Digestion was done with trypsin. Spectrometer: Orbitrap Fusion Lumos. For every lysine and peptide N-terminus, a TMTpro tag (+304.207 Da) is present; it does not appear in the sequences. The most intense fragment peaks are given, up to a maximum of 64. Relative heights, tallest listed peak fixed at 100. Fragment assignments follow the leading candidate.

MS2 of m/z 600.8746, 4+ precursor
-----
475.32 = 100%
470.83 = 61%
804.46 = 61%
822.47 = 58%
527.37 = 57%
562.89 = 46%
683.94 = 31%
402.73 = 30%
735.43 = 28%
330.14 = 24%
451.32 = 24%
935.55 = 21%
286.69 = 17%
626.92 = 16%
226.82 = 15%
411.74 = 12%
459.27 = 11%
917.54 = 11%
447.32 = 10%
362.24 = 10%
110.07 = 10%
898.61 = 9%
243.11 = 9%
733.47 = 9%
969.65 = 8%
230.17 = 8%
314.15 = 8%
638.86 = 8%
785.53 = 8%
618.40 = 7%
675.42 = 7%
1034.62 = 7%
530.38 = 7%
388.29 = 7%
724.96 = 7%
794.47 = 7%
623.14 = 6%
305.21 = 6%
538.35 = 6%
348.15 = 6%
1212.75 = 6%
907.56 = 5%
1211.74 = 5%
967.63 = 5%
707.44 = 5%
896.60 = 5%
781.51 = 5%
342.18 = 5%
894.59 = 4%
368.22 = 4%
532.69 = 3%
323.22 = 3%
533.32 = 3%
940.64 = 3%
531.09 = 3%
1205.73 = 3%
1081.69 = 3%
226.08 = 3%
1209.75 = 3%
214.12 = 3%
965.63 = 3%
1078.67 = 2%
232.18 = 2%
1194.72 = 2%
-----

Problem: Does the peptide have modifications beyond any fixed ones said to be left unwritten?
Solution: Nope.

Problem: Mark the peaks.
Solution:
| m/z | ion |
|---|---|
| 451.32 | y1 +K |
| 940.64 | y3 +GK |
| 470.83 | y3++ |
| 527.37 | y4++ +L |
| 562.89 | y5++ +A |
| 626.92 | y6++ +Q |
| 683.94 | y7++ +N |
| 733.47 | y8++ +V |
| 362.24 | b1 +G |
| 475.32 | b2 +L |
| 735.43 | b4 +PY |
| 822.47 | b5 +S |
| 935.55 | b6 +I |
| 1034.62 | b7 +V |
| 618.40 | y6-NH3++ |
| 675.42 | y7-NH3++ |
| 724.96 | y8-NH3++ |
| 804.46 | b5-H2O |
| 917.54 | b6-H2O |
| 447.32 | a2 |
| 707.44 | a4 |
| 794.47 | a5 |
| 907.56 | a6 |
| 214.12 | int. VN |
| 243.11 | int. NQ |
| 314.15 | int. NQA |
| 330.14 | int. PYS-H2O |
| 342.18 | int. VNQ |
| 348.15 | int. PYS |
| 305.21 | cleaved tag |

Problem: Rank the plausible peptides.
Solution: GLPYSIVNQALGKK
Match probability: 0.99